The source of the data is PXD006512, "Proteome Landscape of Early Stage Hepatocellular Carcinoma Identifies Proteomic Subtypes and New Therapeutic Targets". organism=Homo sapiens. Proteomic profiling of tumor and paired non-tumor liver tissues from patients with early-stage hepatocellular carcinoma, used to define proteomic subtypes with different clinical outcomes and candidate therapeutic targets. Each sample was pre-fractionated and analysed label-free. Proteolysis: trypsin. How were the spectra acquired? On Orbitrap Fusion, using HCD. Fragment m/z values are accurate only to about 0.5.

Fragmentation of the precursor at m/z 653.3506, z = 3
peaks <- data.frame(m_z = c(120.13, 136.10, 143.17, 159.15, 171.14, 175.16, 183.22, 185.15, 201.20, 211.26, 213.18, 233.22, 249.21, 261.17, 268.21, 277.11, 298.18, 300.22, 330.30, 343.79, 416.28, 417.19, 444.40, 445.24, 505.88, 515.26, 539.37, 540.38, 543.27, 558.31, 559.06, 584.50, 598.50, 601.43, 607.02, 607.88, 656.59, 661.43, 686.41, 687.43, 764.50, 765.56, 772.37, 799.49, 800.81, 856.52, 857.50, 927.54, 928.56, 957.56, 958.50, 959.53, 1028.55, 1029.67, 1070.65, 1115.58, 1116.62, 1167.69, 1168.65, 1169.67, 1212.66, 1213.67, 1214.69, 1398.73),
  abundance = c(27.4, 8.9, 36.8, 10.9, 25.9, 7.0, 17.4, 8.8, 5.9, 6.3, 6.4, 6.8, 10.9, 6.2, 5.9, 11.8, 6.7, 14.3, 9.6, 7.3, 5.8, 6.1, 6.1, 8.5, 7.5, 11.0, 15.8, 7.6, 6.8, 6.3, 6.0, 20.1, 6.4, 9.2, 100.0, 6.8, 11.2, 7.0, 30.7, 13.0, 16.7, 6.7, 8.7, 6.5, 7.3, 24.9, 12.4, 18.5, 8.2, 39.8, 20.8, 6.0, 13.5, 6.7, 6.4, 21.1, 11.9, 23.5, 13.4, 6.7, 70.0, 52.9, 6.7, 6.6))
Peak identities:
  175.16 y1
  416.28 y3
  601.43 y4
  764.50 y5
  927.54 y6
  1028.55 y7
  1115.58 y8
  558.31 y8^2
  1212.66 y9
  607.02 y9^2
  656.59 y10^2
  1398.73 y11
  171.14 b2
  300.22 b3
  772.37 b13^2
  143.17 a2
  120.13 F immonium
  136.10 Y immonium
  765.56 y5+i
  928.56 y6+i
  1029.67 y7+i
  1116.62 y8+i
  1213.67 y9+i
Candidate peptides:
1) GLEFLSVPSTYYK[Carbamidomethyl]QLR - 90%
Chemical formula: C91H140N22O26 | Precursor mass error: -0.5 ppm | Share of listed intensity explained: 52% | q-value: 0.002 | Species: Homo sapiens | Observed mass: 1957.030 Da